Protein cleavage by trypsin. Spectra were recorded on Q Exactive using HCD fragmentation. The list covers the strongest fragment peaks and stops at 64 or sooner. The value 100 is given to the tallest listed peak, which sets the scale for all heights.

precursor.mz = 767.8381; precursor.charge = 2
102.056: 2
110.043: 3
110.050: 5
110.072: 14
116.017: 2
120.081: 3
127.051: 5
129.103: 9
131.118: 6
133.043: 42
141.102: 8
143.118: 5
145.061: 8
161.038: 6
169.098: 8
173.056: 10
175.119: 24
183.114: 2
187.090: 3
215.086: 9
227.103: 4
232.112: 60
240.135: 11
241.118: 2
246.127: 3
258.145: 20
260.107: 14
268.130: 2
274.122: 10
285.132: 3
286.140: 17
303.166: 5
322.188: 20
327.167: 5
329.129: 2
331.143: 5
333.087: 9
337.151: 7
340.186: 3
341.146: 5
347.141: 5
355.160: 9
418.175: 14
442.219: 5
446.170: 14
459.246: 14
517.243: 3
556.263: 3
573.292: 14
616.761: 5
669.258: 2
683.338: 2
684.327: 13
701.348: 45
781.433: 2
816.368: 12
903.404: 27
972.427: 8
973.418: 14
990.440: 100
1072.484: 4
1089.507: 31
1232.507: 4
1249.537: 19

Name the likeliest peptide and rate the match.
N[+0.9840]GIC[+57.0215]VSSDQNHFR
Confidence: 0.98
Next best: nothing close

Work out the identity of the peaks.
y1 175.119
y2 322.188
y3 459.246
y4 573.292
y5 701.348
y6 816.368
y7 903.404
y8 990.440
y9 1089.507
y10 1249.537
b2 173.056
b3 286.140
b4 446.170
y3-NH3 442.219
y4-NH3 556.263
y5-NH3 684.327
y8-H2O 972.427
y8-NH3 973.418
y9-NH3 1072.484
y10-NH3 1232.507
y10-NH3(2+) 616.761
b3-H2O 268.130
a2 145.061
a3 258.145
a4 418.175
internal C[+57.0215]V-CO 232.112
internal IC[+57.0215]-CO 246.127
internal C[+57.0215]V 260.107
internal IC[+57.0215] 274.122
internal C[+57.0215]VS-H2O 329.129
internal GIC[+57.0215] 331.143
internal C[+57.0215]VS 347.141
imm(H) 110.072
imm(F) 120.081
imm(C(cam)) 133.043